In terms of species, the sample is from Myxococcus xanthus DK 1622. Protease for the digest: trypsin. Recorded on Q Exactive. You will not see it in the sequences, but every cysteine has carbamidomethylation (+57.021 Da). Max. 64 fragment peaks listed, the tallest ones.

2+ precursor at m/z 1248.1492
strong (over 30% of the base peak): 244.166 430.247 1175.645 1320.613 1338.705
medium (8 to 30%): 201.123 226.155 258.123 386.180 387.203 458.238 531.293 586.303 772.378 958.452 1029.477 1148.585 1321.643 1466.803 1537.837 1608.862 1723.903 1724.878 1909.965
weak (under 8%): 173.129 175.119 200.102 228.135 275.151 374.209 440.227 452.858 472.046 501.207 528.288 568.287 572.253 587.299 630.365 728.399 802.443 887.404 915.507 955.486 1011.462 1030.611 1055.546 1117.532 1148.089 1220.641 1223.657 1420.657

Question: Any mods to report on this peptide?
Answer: No, none.

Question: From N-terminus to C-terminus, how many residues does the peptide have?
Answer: The peptide is 21 residues long.

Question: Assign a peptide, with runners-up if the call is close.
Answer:
- TVWAQWDAAKYPYLATVTWPK, 90%

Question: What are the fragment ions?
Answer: 173.13 = a2 | 200.10 = int AQ | 201.12 = b2 | 226.16 = y2-H2O | 244.17 = y2 | 258.12 = int WA | 374.21 = int PYL | 386.18 = int WAQ | 387.20 = b3 | 430.25 = y3 | 440.23 = b4-H2O | 458.24 = b4 | 501.21 = int AQWD | 531.29 = y4 | 568.29 = b5-H2O | 586.30 = b5 | 630.37 = y5 | 772.38 = b6 | 802.44 = y7 | 887.40 = b7 | 955.49 = y16(2+) | 958.45 = b8 | 1011.46 = b9-H2O | 1029.48 = b9 | 1148.09 = y19(2+) | 1175.65 = y10 | 1338.71 = y11 | 1466.80 = y12 | 1537.84 = y13 | 1608.86 = y14 | 1723.90 = y15 | 1909.97 = y16

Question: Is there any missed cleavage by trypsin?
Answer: The chain stayed uncut after K10, which makes 1.

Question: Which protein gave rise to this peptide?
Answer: Peptidase, S9B (Dipeptidyl peptidase IV) subfamily (MXAN_6038, Q1CZK0), residues 282 to 302.